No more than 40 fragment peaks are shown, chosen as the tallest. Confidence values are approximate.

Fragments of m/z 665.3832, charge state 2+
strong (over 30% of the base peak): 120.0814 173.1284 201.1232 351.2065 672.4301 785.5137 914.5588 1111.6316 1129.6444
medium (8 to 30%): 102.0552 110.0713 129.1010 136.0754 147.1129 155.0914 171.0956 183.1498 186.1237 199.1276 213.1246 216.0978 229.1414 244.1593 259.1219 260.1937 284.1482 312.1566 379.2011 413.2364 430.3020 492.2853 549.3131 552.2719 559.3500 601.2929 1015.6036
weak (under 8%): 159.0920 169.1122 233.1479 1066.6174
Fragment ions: immonium E at 102.06; y1-H2O at 129.10; y1 at 147.11; a2 at 173.13; b2 at 201.12; int. NT at 216.10; y2 at 260.19; int. IIEG at 413.24; y4 at 430.30; y5 at 559.35; y6 at 672.43; y7 at 785.51; y8 at 914.56; y9 at 1015.60; y10-H2O at 1111.63; y10 at 1129.64
Top hit: SLNTEIIEGLLK
Confidence: high
PTMs: none
Intensity explained: 60%
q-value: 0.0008

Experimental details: Cleavage enzyme: trypsin.